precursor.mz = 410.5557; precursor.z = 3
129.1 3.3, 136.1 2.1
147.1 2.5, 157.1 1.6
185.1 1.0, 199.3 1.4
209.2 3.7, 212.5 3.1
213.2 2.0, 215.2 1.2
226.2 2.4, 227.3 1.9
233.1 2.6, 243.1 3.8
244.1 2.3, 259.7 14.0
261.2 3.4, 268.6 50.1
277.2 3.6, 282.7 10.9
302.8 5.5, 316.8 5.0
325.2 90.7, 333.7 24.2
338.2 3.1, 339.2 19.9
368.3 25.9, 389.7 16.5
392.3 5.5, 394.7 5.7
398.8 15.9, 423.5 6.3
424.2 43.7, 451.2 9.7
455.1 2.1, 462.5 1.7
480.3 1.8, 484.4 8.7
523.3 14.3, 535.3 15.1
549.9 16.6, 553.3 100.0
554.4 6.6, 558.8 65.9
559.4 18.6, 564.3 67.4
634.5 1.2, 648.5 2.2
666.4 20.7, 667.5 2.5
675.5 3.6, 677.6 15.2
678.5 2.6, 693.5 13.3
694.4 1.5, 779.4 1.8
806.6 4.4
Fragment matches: {"129.1": "y1-H2O", "136.1": "imm. Y", "147.1": "y1", "185.1": "b2", "226.2": "b4++", "243.1": "y2-H2O", "261.2": "y2", "277.2": "y4++", "282.7": "b5++", "333.7": "y5++", "339.2": "b6++", "394.7": "b7-H2O++", "424.2": "y3", "451.2": "b4", "523.3": "y8++", "535.3": "y4-H2O", "549.9": "y9-H2O++", "553.3": "y4", "554.4": "y4 isotope", "558.8": "y9++", "564.3": "b5", "666.4": "y5", "667.5": "y5 isotope", "779.4": "y6", "806.6": "b7"}
Suggested sequence: IAHEILEYNK 99%
Mods: none; Chemical formula: C56H88N14O17; Monoisotopic mass: 1228.6452 Da; Protein match: Bifunctional protein PyrR (pyrR, A6QG99); Residues: 19-28; Protein's organism: Staphylococcus aureus; Observed mass: 1228.645 Da; Residues the ladder does not order: H3-E4

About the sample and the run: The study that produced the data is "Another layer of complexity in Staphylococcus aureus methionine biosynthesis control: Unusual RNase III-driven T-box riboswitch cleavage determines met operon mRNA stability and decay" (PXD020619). The sample material stems from Staphylococcus aureus subsp. aureus str. Newman. The digesting enzyme was trypsin. Fragments were measured at unit resolution, so match them within 0.5 m/z.